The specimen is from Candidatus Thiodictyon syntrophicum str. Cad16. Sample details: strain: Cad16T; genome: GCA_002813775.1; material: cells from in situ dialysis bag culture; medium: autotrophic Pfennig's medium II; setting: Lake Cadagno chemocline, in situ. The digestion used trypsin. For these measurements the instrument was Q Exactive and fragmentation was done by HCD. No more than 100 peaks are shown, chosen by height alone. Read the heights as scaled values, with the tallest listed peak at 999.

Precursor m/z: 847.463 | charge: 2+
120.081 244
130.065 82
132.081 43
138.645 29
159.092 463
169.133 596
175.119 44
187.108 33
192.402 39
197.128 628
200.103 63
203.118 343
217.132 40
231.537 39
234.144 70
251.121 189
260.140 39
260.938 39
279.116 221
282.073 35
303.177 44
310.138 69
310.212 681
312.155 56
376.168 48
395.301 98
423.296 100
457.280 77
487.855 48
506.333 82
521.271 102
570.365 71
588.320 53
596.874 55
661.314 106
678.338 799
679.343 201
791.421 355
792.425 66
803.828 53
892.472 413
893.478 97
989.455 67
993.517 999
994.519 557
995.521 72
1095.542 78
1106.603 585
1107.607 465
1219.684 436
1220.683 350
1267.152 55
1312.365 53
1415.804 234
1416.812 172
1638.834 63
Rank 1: FMPVLLTTLPFMQR, probability 0.99
Modified residues: none | Theoretical neutral mass: 1692.9095 Da | Protein match: Peroxiredoxin family protein (THSYN_17320, A0A2K8UAC2) | Residues: 72-85
Peak labels:
- y1 +R, 175.119
- y2 +Q, 303.177
- y5 +PFM, 678.338
- y6 +L, 791.421
- y7 +T, 892.472
- y8 +T, 993.517
- y9 +L, 1106.603
- y10 +L, 1219.684
- y12 +PV, 1415.804
- b2 +FM, 279.116
- b3 +P, 376.168
- b5 +VL, 588.320
- y5-NH3, 661.314
- a2, 251.121
- internal PV-CO, 169.133
- internal PV, 197.128
- internal PVL, 310.212
- internal PVLL, 423.296
- imm F, 120.081
- y5 isotope, 679.343
- y6 isotope, 792.425
- y7 isotope, 893.478
- y8 isotope, 994.519
- y8 2nd isotope, 995.521
- y9 isotope, 1107.607
- y10 isotope, 1220.683
- y12 isotope, 1416.812